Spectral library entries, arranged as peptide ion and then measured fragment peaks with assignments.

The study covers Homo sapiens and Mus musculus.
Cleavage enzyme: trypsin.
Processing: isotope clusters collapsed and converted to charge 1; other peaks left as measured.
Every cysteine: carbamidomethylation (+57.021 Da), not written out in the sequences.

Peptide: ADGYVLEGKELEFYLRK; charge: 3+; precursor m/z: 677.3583
mz:101.071 int:11
mz:102.055 int:8 <E immonium>
mz:113.060 int:6
mz:115.075 int:6
mz:120.080 int:21 <F immonium>
mz:123.080 int:11
mz:129.102 int:24 <y1-H2O>
mz:136.075 int:32 <Y immonium>
mz:141.065 int:10
mz:147.112 int:7 <y1>
mz:159.076 int:12 <a2>
mz:169.084 int:10
mz:173.092 int:6
mz:175.118 int:5
mz:185.164 int:11 <internal VL-CO>
mz:186.123 int:5 <internal GK>
mz:187.071 int:19 <b2>
mz:187.143 int:11
mz:190.052 int:5
mz:193.097 int:7
mz:201.086 int:6
mz:201.122 int:9
mz:213.159 int:6 <internal VL>
mz:215.138 int:11
mz:244.091 int:14 <b3>
mz:286.176 int:6
mz:323.146 int:7
mz:329.156 int:16
mz:337.123 int:6
mz:337.162 int:10
mz:341.156 int:11
mz:343.170 int:7
mz:351.139 int:6
mz:361.152 int:14
mz:363.137 int:9
mz:379.164 int:18
mz:407.157 int:10 <b4>
mz:470.267 int:9
mz:579.357 int:8 <y4>
mz:614.269 int:6
mz:615.668 int:5
mz:619.315 int:11
mz:679.379 int:7
mz:697.367 int:5 <y11-H2O++>
mz:726.424 int:8 <y5>
mz:762.374 int:9
mz:813.462 int:15
mz:839.471 int:9
mz:840.463 int:6
mz:855.440 int:13
mz:952.544 int:6
mz:1026.517 int:14
mz:1026.527 int:8
mz:1282.696 int:6
mz:1282.709 int:40 <y10>
mz:1411.751 int:33 <y11>
mz:1415.797 int:7
mz:1495.815 int:6
mz:1524.833 int:100 <y12>
mz:1623.899 int:72 <y13>
mz:1786.950 int:13 <y14>
mz:1843.984 int:49 <y15>
mz:1959.002 int:24 <y16>
mz:2032.042 int:25
Confidence in the match: near certain, 99%